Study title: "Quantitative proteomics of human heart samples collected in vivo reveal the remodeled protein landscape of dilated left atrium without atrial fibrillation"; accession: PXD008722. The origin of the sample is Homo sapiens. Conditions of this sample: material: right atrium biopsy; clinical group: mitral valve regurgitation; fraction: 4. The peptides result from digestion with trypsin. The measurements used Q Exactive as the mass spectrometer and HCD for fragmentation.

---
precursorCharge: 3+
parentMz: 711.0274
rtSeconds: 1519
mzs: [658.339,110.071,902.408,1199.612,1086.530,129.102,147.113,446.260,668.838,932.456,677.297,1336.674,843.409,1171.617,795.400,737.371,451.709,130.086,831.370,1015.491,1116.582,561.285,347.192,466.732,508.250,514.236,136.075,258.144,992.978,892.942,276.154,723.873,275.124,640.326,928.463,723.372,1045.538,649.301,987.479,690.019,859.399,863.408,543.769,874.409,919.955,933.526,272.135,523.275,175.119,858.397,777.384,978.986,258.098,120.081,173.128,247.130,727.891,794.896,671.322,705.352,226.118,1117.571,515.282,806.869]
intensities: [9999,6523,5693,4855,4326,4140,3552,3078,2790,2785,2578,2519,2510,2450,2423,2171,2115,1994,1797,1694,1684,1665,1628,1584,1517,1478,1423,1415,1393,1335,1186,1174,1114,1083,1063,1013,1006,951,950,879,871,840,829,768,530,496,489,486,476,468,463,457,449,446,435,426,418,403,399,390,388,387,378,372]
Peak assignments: y1 (147.113), y2 (276.154), y3 (347.192), y4 (446.260), y5 (561.285), y6 (658.339), y7 (795.400), y8 (932.456), y8²⁺ (466.732), y9 (1045.538), y9²⁺ (523.275), y10 (1116.582), y14²⁺ (727.891), b2 (272.135), b4 (514.236), b5 (677.297), b7 (831.370), b8 (902.408), b8²⁺ (451.709), b9 (1015.491), b9²⁺ (508.250), b10 (1086.530), b10²⁺ (543.769), b11 (1199.612), b12 (1336.674), b12²⁺ (668.838), b13²⁺ (737.371), b15²⁺ (843.409), b16²⁺ (892.942), b17²⁺ (928.463), b18²⁺ (992.978), y1-H2O (129.102), y1-NH3 (130.086), y2-H2O (258.144), y6-H2O (640.326), y7-H2O (777.384), y18-H2O²⁺ (978.986), b17-NH3²⁺ (919.955), a5 (649.301), a8 (874.409), a11 (1171.617), prec-NH3³⁺ (705.352), PGA internal (226.118), HH-CO internal (247.130), HH internal (275.124), immonium H (110.071), immonium Y (136.075)
ID: RDQNYPGAIAIHHPN(+0.98)VAEK
Estimated confidence: near certain, 99%
Modified residues: deamidation on N15; Calculated mass: 2130.0607 Da; Explained intensity: 90%; From protein: Protease 1 (P15636); Residues: 342-360; Measured neutral mass: 2130.060 Da; Stretches of unproven order: R1-D2, Q3-N4, P6-G7